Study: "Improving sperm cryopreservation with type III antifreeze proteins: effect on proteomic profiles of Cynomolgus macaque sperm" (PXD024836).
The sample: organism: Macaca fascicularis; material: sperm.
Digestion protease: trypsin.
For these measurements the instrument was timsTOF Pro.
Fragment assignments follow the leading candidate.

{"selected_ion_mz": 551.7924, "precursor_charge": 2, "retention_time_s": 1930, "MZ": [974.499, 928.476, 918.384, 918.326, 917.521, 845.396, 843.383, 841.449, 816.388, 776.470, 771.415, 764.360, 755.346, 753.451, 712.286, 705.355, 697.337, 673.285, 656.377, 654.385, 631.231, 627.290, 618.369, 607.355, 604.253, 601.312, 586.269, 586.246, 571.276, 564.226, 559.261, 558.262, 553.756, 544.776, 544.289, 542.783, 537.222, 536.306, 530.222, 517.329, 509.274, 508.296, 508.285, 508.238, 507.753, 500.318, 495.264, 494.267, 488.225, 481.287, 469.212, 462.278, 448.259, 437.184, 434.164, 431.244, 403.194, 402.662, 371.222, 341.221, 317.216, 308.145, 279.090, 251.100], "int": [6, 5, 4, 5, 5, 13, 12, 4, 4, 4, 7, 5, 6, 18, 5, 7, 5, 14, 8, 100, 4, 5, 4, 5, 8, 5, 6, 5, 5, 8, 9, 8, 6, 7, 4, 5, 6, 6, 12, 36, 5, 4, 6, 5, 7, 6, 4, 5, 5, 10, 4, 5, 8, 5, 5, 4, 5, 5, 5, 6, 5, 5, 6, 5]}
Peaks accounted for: y3 = 317.216, internal SLGL = 371.222, y9-17^2+ = 507.753, y5 = 517.329, precursor-18^2+ = 542.783, a5 = 558.262, b5 = 586.246, y6 = 654.385, b6 = 673.285, y7 = 753.451, b8 = 843.383
Peptide candidates:
* ADYVHSLGLK (0.99)
Formula: C50H79N13O15
Mass error: -10.5 ppm
Intensity explained: 41%
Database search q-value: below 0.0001